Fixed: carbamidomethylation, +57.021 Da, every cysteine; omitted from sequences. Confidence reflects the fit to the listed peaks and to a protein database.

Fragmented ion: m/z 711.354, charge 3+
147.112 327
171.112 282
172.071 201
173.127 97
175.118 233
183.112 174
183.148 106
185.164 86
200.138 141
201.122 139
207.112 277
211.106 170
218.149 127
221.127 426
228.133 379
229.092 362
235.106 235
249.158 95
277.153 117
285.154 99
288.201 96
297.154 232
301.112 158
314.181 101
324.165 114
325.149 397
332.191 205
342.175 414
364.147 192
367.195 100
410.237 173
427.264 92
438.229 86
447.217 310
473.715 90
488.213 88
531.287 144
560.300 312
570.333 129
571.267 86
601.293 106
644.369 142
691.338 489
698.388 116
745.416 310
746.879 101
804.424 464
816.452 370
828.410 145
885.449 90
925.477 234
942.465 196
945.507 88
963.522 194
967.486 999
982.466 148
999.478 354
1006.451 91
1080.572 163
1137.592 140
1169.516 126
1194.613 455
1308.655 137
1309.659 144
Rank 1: APSAGRDYTSYFATINELR (prob. 99%)
Modified residues: none
Intensity explained: 17%
Bond coverage: 9 of 18
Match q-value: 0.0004
Source protein: Keratin 99 (LOC115581206, A0A671TU92)
Species: Sparus aurata
Residues whose order the peaks leave open: A1-P2, S3-S10, N16-E17
Peaks accounted for:
147.112 327 ?
171.112 282 ?
172.071 201 ?
173.127 97 ?
175.118 233 y(1)
183.112 174 ?
183.148 106 ?
185.164 86 ?
200.138 141 ?
201.122 139 ?
207.112 277 ?
211.106 170 ?
218.149 127 ?
221.127 426 ?
228.133 379 a(3)
229.092 362 ?
235.106 235 ?
249.158 95 ?
277.153 117 ?
285.154 99 ?
288.201 96 y(2)
297.154 232 ?
301.112 158 ?
314.181 101 ?
324.165 114 ?
325.149 397 ?
332.191 205 ?
342.175 414 ?
364.147 192 ?
367.195 100 ?
410.237 173 ?
427.264 92 ?
438.229 86 ?
447.217 310 ?
473.715 90 ?
488.213 88 ?
531.287 144 y(4)
560.300 312 ?
570.333 129 ?
571.267 86 ?
601.293 106 ?
644.369 142 y(5)
691.338 489 ?
698.388 116 ?
745.416 310 y(6)
746.879 101 ?
804.424 464 ?
816.452 370 y(7)
828.410 145 ?
885.449 90 ?
925.477 234 ?
942.465 196 ?
945.507 88 y(8)-H2O
963.522 194 y(8)
967.486 999 ?
982.466 148 y(17) 2+
999.478 354 ?
1006.451 91 b(10)
1080.572 163 ?
1137.592 140 ?
1169.516 126 b(11)
1194.613 455 ?
1308.655 137 ?
1309.659 144 ?

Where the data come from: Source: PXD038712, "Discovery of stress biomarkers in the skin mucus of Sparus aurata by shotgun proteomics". Organism: Sparus aurata. Recorded for this sample: material: skin mucus; treatment: hypoxia. enzyme=trypsin. Measured on Q Exactive.